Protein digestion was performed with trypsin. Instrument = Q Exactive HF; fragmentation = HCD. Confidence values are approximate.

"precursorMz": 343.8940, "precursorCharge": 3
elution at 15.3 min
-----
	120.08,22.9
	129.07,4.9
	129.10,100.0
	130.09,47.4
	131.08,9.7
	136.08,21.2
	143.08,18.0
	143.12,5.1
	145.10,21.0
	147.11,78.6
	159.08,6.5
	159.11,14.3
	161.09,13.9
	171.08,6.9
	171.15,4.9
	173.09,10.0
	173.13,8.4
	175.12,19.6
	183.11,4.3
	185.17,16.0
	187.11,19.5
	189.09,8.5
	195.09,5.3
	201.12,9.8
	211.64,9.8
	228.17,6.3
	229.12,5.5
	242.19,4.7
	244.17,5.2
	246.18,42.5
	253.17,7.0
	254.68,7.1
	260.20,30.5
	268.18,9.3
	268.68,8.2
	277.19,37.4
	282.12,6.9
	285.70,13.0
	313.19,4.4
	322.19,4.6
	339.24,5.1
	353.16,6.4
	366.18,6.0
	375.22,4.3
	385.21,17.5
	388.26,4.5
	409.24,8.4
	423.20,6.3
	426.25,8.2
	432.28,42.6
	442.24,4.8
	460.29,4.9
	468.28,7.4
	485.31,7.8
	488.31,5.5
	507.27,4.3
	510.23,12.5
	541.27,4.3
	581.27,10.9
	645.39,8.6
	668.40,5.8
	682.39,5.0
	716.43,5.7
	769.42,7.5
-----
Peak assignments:
y1 147.11
y2 246.18
y3^2+ 173.13
y4 432.28
b2^2+ 129.10
b4 485.31
y1-17 130.09
y2-18 228.17
b3-17 339.24
b4-17 468.28
b6-17 668.40
Rank 1: KKVEISVVK, 99%
Modifications: none
Calculated monoisotopic mass: 1028.6594 Da
Bond coverage: 6 of 8
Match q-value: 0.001
Order taken from the database: V3-E4